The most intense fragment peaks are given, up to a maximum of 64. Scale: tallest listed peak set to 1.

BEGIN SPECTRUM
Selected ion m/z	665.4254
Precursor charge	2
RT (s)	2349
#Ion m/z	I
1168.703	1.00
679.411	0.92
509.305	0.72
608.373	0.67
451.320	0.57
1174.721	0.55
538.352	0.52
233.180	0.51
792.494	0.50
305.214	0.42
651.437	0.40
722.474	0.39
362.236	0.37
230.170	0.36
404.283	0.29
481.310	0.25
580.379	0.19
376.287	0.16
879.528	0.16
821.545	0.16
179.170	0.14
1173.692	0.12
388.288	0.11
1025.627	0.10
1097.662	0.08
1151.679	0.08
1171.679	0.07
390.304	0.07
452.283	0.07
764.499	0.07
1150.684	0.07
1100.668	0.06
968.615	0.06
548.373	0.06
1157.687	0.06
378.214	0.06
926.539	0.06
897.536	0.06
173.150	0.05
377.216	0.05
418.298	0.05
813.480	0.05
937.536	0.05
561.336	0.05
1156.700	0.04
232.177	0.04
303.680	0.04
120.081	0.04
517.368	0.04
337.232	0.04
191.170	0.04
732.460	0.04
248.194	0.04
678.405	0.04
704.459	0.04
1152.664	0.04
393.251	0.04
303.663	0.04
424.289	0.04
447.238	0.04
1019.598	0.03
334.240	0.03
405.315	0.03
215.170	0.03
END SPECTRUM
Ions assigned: y1 +K[+304.2071] (451.320), y2 +S (538.352), y3 +L (651.437), y4 +A (722.474), y5 +V (821.545), y6 +F (968.615), b1 +[+304.2071]-G (362.236), b2 +F (509.305), b3 +V (608.373), b4 +A (679.411), b5 +L (792.494), b6 +S (879.528), y4-H2O (704.459), a1 (334.240), a2 (481.310), a3 (580.379), a5 (764.499), Imm-F (120.081), intact tag (305.214)
Possible peptides:
* [+304.2071]-GFVALSK[+304.2071] [confident, 99%]
Chemical formula: C50[13C]14H106N10[15N]4O15
Calculated monoisotopic mass: 1328.8313 Da
Explained intensity: 56%
From protein: ATP-dependent RNA helicase DDX1 (DDX1, Q92499)
Location: 254-260
Observed mass: 1328.836 Da

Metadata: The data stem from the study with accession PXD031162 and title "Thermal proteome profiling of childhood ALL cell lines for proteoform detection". Organism of origin: Homo sapiens. Recorded for this sample: material: cells; health: childhood B cell precursor acute lymphoblastic leukemia; extract: soluble protein after heat treatment; fraction: 56. The digesting enzyme was trypsin. Which instrument and fragmentation? Q Exactive HF and HCD.